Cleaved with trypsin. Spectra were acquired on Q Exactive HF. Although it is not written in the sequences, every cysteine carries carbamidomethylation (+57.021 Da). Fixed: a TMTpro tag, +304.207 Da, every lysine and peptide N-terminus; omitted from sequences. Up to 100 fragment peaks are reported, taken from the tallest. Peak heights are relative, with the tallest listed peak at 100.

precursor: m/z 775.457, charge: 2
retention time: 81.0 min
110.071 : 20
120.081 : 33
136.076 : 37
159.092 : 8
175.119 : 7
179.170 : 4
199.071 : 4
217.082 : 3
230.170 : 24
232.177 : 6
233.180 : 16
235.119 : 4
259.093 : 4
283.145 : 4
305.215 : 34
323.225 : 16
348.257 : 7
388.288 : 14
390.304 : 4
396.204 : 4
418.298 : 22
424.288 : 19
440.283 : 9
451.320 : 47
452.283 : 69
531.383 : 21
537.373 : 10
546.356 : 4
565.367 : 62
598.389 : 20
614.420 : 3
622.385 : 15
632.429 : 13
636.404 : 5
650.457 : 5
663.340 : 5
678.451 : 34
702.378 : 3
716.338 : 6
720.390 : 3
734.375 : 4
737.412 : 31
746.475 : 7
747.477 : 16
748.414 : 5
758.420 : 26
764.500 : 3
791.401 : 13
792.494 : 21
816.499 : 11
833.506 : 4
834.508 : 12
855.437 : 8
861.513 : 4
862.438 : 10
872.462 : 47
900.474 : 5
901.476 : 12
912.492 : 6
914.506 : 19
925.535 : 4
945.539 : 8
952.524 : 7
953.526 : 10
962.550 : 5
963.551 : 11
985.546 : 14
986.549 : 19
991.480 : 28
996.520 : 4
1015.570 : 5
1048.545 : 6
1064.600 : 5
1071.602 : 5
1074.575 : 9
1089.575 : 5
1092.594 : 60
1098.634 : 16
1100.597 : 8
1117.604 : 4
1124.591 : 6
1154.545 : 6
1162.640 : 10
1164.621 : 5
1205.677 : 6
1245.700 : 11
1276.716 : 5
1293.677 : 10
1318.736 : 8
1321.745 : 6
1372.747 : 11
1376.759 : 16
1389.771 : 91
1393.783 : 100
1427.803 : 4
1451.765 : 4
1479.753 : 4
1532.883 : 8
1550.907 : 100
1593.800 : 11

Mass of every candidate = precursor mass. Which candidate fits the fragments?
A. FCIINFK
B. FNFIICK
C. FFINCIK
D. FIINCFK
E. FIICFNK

Choice D (FIINCFK).

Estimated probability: 0.99
Assigned peaks: immonium F 120.081, whole tag 305.215, a1 424.288, y1 451.320, b1 452.283, a2 537.373, b2 565.367, y2 598.389, a3 650.457, b3 678.451, y3 758.420, a4 764.500, b4 792.494, y4-17 855.437, y4 872.462, b5 952.524, y5 985.546, y6 1098.634